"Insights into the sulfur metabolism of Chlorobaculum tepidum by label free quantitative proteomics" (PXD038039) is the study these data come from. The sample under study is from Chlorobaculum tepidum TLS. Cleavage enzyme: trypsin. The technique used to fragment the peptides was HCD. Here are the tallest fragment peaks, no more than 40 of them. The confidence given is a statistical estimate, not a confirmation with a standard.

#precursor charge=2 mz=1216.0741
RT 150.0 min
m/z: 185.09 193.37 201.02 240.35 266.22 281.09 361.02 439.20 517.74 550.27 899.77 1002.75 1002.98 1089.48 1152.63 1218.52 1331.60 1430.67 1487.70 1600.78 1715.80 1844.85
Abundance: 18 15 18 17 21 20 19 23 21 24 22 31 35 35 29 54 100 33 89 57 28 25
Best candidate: GDVTTLEDLGVIENLREQEDEG, probability 90%
Mods: none
Calculated mass: 2430.1398 Da
Intensity explained: 57%
Cleavages seen: 8 of 21
Source protein: Acetyl-coenzyme A synthetase (acsA, Q8KBY0)
Protein positions: 638-659
Species: Chlorobaculum tepidum
Fragment assignments: 1089.48 y9, 1218.52 y10, 1331.60 y11, 1430.67 y12, 1487.70 y13, 1600.78 y14, 1715.80 y15, 1844.85 y16